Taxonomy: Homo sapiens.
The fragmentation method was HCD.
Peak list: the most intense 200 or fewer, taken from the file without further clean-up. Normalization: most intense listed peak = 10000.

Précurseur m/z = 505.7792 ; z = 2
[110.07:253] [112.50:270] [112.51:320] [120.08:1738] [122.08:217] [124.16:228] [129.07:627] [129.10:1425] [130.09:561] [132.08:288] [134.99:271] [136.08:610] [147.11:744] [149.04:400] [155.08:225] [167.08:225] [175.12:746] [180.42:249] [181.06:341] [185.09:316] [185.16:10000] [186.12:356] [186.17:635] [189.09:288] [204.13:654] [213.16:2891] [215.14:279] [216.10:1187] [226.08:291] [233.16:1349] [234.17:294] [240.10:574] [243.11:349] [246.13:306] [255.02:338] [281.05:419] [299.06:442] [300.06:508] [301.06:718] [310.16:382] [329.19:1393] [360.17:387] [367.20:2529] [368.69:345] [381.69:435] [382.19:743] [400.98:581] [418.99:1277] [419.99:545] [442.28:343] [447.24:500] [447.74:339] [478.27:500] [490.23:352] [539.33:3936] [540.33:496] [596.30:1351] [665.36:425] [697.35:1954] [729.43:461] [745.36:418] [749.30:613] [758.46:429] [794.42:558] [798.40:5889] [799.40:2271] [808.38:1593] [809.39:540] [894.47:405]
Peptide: VLTTTQYGK
Match confidence: near certain
Chemical formula: C45H75N11O15
Monoisotopic mass: 1009.5444 Da
Precursor error: -0.6 ppm
Explained intensity: 52%
Backbone bonds with an ion: 6 of 8
Neutral mass: 1009.544 Da
Peak identities: 129.10 (y1-H2O); 130.09 (y1-NH3); 136.08 (imm(Y)); 147.11 (y1); 185.16 (a2); 186.12 (y2-H2O); 186.17 (a2 13C); 204.13 (y2); 213.16 (b2); 215.14 (internal-LT); 367.20 (y3); 447.24 (y8-H2O^2); 447.74 (y8-H2O^2 13C); 596.30 (y5); 697.35 (y6); 798.40 (y7); 799.40 (y7 13C)